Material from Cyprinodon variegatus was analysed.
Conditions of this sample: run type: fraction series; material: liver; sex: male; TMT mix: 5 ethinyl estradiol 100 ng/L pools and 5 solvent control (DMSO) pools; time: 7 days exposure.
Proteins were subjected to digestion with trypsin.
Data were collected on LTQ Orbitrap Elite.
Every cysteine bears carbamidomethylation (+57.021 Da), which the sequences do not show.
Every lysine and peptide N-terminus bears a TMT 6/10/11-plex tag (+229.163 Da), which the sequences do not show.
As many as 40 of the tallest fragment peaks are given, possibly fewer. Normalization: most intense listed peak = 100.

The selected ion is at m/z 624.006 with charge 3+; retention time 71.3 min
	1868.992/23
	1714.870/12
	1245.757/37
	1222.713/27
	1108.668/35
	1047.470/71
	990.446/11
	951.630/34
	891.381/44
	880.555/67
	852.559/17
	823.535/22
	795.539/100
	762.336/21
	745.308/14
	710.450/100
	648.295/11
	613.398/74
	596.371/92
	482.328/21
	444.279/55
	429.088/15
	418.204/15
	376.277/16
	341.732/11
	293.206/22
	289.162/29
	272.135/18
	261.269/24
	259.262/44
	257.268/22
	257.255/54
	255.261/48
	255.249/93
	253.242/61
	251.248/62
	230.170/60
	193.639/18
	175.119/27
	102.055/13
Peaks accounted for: 710.450 b4, 795.539 a5, 596.371 b3-NH3, 613.398 b3, 1047.470 y9, 880.555 b6, 230.170 cleaved tag, 891.381 y7, 1108.668 b8, 289.162 y2, 1222.713 b9, 175.119 y1, 823.535 b5, 762.336 y6, 482.328 b2-NH3, 193.639 b1++, 272.135 y2-NH3, 852.559 a6, 418.204 y3, 745.308 y6-NH3, 102.055 Imm-E, 648.295 y5, 990.446 y8
Likeliest peptide: RLNPIGVENTEENR (very high)
Calculated monoisotopic mass: 1868.9907 Da
Explained intensity: 59%
Bonds covered: 11 of 13
Protein match: Fructose-bisphosphate aldolase (A0A3Q2CGC9)
Protein's organism: Cyprinodon variegatus
Neutral mass: 1868.996 Da
Order not shown by the fragments: L2-N3, T10-E11